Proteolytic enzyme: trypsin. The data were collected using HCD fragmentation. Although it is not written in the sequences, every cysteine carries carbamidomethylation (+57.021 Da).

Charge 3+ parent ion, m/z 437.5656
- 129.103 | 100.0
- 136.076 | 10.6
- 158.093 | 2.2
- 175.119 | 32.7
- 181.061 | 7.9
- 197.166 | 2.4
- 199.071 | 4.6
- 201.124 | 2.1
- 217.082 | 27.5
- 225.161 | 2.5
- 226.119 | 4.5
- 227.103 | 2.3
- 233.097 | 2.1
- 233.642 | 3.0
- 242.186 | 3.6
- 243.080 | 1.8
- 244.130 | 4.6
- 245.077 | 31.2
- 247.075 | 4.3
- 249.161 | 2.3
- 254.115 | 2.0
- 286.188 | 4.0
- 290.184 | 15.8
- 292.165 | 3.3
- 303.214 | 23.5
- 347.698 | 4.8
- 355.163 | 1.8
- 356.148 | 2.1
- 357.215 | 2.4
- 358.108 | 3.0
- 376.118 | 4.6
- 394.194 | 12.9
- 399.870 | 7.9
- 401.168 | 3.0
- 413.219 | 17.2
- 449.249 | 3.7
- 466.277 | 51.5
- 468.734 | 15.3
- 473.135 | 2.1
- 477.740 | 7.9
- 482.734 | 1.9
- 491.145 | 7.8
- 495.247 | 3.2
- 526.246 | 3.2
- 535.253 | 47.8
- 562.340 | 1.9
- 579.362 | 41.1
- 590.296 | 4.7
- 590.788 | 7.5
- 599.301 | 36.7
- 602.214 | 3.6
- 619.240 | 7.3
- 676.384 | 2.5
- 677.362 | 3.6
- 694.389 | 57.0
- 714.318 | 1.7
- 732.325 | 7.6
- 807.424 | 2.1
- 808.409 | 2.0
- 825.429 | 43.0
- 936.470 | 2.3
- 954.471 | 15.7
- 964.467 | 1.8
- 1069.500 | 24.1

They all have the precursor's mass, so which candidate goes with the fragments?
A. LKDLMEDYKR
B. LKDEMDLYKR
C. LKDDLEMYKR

Selected: B, LKDEMDLYKR. Matched b and y ions by option: 11 for A, 18 for B and 11 for C.

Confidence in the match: 99%
What each peak is:
- y5, 694.389
- y3, 466.277
- y8²⁺, 535.253
- y6, 825.429
- y4, 579.362
- y9²⁺, 599.301
- y1, 175.119
- int. DE, 245.077
- int. DE-CO, 217.082
- y8, 1069.500
- y2, 303.214
- y6²⁺, 413.219
- y4²⁺, 290.184
- y7, 954.471
- y7-H2O²⁺, 468.734
- immonium Y, 136.076
- y9³⁺, 399.870
- y7²⁺, 477.740
- int. DEMD, 491.145
- b6, 732.325
- y9-NH3²⁺, 590.788
- y5²⁺, 347.698
- y9-H2O²⁺, 590.296
- int. DEM, 376.118
- int. KD, 244.130
- int. MD, 247.075
- y2-NH3, 286.188
- y3-NH3, 449.249
- b2, 242.186
- y5-NH3, 677.362
- int. YK, 292.165
- y8-H2O²⁺, 526.246
- int. DEM-H2O, 358.108
- y3²⁺, 233.642
- y5-H2O, 676.384
- b2-NH3, 225.161
- b3, 357.215
- y7-H2O, 936.470
- y1-NH3, 158.093
- y6-H2O, 807.424
- y6-NH3, 808.409
- y4-NH3, 562.340
- b6-H2O, 714.318